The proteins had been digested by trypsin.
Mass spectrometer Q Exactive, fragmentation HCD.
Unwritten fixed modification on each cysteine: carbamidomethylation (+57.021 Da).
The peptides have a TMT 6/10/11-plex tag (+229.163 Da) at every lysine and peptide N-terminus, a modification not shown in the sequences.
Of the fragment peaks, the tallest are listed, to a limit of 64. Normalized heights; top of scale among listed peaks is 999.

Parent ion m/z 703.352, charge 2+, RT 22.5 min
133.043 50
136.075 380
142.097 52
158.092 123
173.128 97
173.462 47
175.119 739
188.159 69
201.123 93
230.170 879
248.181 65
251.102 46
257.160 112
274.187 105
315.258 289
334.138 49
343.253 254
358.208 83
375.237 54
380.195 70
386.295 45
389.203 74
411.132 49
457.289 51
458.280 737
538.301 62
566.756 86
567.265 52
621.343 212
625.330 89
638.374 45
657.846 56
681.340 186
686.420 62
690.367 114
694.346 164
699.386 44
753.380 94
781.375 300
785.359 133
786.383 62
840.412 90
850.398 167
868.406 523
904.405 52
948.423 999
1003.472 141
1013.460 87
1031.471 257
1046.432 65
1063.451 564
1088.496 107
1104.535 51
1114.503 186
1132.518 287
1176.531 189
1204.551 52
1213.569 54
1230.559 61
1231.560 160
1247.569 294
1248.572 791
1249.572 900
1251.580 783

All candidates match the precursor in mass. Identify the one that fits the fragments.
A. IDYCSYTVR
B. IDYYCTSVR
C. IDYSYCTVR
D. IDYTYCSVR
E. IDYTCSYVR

Candidate A.

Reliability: 0.99
Ions assigned: imm. C(cam) = 133.043, imm. Y = 136.075, y1-NH3 = 158.092, internal TV-CO = 173.128, y1 = 175.119, internal TV = 201.123, intact tag = 230.170, internal SY = 251.102, y2-NH3 = 257.160, y2 = 274.187, a1 = 315.258, b1 = 343.253, y3-NH3 = 358.208, y3 = 375.237, internal YCS = 411.132, b2 = 458.280, y4 = 538.301, b3 = 621.343, y5 = 625.330, p-H2O++ = 694.346, a4 = 753.380, b4 = 781.375, y6 = 785.359, a5 = 840.412, b5-H2O = 850.398, b5 = 868.406, y7 = 948.423, a6 = 1003.472, b6-H2O = 1013.460, b6 = 1031.471, y8-NH3 = 1046.432, y8 = 1063.451, b7-H2O = 1114.503, b7 = 1132.518, b8-H2O = 1213.569